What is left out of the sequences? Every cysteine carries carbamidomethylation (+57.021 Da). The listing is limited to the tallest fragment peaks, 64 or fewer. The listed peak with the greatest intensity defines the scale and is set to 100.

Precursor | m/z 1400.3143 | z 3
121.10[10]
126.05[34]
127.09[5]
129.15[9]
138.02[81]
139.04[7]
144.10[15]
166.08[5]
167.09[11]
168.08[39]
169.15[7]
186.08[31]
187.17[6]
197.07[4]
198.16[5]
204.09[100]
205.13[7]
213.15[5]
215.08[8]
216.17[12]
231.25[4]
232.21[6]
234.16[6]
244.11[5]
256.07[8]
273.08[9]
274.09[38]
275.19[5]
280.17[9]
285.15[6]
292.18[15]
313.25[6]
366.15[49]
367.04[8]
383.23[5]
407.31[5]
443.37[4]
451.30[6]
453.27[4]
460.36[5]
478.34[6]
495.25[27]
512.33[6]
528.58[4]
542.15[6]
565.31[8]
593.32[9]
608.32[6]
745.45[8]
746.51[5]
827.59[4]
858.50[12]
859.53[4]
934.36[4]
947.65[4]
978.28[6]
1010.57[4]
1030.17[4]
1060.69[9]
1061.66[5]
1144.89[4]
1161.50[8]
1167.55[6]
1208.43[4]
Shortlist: none found

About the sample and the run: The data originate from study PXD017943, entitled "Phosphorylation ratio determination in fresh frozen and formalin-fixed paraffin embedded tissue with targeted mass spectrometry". The sample under study is from Homo sapiens. Conditions of this sample: material: fresh frozen brain tissue; clinical group: normal brain. The mass spectrometer used for acquisition was Orbitrap Fusion Lumos. Expect fragment mass errors of up to 0.5 m/z.